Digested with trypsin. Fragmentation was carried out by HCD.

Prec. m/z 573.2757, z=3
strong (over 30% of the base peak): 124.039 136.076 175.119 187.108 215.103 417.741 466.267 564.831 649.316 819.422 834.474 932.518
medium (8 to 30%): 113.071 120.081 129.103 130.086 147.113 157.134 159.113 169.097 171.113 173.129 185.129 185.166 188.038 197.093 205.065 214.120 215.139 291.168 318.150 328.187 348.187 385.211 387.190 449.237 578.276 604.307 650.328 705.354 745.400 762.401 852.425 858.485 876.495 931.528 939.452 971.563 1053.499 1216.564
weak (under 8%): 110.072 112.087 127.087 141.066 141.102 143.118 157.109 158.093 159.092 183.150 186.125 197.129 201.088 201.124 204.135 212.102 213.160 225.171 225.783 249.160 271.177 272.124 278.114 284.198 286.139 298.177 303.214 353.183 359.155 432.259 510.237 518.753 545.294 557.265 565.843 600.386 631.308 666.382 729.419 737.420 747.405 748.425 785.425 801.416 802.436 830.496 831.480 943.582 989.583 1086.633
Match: GM(ox)LALYNSFTGDEKR
Match confidence: near certain
Share of listed intensity explained: 19% | Bonds covered: 11 of 14 | Precursor neutral mass: 1716.805 Da
Identified fragments:
175.119: y1
136.076: immonium Y
120.081: immonium F
205.065: b2
705.354: y6
939.452: y8
1053.499: y9
604.307: y5
852.425: y7
1216.564: y10
318.150: b3
157.109: y1-H2O
303.214: y2
141.066: b2-CH4SO
432.259: y3
112.087: immonium R-NH3
158.093: y1-NH3
353.183: y6 2+
Another precursor seems to contribute: DVIGIAETGSGK [z=2] - y1 147.113, y2 204.135, b2 215.103, y3 291.168, b3 328.187, y4 348.187, b4 385.211, y5 449.237, y6 578.276, y7 649.316, y8 762.401, y9 819.422